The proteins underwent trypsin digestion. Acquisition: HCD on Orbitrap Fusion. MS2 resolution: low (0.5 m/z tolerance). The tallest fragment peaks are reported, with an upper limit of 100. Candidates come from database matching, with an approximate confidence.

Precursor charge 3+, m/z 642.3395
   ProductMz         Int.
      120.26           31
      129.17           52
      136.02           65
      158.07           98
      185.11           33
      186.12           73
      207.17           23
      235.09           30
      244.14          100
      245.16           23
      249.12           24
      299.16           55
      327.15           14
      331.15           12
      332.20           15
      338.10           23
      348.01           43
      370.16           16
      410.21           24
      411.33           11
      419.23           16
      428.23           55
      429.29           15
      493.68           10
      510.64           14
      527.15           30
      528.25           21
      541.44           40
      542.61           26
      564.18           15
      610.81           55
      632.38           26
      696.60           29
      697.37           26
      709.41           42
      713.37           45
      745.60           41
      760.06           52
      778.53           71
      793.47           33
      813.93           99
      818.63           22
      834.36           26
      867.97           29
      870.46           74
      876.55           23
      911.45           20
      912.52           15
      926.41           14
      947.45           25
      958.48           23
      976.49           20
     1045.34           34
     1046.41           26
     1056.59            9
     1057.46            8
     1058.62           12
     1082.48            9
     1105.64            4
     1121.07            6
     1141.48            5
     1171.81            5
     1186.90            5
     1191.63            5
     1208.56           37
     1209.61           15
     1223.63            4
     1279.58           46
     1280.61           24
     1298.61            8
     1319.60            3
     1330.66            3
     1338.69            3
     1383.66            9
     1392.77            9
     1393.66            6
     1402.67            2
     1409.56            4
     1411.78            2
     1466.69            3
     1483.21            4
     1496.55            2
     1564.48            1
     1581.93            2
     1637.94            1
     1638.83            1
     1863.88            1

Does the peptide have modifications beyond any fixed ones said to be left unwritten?
Nope.

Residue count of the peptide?
The peptide has 18 residues.

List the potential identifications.
NALAYLAYSDKVVEGSPK [very high]

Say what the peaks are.
244.14 [y2], 813.93 [y15++], 158.07 [a2], 870.46 [y16++], 186.12 [b2], 778.53 [y14++], 136.02 [Imm-Y], 299.16 [b3], 1279.58 [y12], 541.44 [b10++], 1208.56 [y11], 696.60 [y13++ or b13-NH3++], 1280.61 [y12 13C], 958.48 [y9], 370.16 [b4], 1209.61 [y11 13C], 331.15 [y3], 1392.77 [y13], 1082.48 [b10], 1393.66 [y13 13C], 1191.63 [y11-NH3]

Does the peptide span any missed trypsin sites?
Count: 1. Location: after K11.